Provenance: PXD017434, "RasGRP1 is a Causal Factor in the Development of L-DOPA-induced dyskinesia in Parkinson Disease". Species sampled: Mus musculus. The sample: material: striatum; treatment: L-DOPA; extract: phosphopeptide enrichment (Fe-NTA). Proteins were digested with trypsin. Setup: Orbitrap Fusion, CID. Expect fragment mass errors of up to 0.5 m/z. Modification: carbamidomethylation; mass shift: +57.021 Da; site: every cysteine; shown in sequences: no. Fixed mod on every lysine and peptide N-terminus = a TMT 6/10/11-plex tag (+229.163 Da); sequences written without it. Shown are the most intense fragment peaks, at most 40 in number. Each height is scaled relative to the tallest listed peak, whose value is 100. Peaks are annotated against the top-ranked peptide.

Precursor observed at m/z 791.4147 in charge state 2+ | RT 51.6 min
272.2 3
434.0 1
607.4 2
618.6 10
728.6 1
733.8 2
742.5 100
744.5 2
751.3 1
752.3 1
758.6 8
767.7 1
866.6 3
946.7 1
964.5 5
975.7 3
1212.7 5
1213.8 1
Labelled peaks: 272.2 = y2+ +PR; 607.4 = y5+ +PAS(ph); 964.5 = y6+ +K; 618.6 = b3+ +LCD; 975.7 = b4+ +K; 866.6 = y6-H3PO4+; 1212.7 = b7-H3PO4+; 742.5 = precursor-H3PO4++; 1213.8 = b7-H3PO4+ iso1
Interpretation: LCDKPAS(ph)PR
Estimated confidence: 90%
Modifications: phosphorylation on S7; Chemical formula: C59[13C]8H115N16[15N]2O21PS; Precursor error: -0.2 ppm; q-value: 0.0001; Source protein: Disks large homolog 2 (Dlg2, Q91XM9); Precursor neutral mass: 1580.815 Da; Order taken from the database: L1-D3, P5-S7, P8-R9